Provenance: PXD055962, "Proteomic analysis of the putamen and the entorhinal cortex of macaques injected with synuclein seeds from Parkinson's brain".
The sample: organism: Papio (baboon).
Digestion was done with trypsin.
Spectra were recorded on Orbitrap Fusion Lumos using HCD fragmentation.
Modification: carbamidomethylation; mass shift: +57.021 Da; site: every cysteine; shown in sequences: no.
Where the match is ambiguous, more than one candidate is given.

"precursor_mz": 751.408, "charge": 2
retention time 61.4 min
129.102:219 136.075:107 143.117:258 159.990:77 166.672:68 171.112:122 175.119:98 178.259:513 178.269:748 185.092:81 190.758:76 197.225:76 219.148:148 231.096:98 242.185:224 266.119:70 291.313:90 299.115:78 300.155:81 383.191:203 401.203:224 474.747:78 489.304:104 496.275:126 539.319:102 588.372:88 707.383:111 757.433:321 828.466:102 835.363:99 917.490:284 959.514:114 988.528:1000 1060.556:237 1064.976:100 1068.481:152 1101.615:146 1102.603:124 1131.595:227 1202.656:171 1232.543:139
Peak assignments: y1-H2O (129.102), a2 (143.117), b2 (171.112), b3 (300.155), b4-H2O (383.191), b4 (401.203), y5 (489.304), b5-H2O (496.275), y6 (588.372), y9 (917.490), y10 (988.528), y11 (1101.615), y12 (1202.656)
Proposed peptides:
1. GLETIAN(deam)DVVSLAAK (confidence 95%)
Formula: C65H112N16O24
Calculated monoisotopic mass: 1500.8035 Da
Intensity explained: 40%
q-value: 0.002
Source protein: Acetyltransferase component of pyruvate dehydrogenase complex (DLAT, A0A096N7S5)
Location: 533-547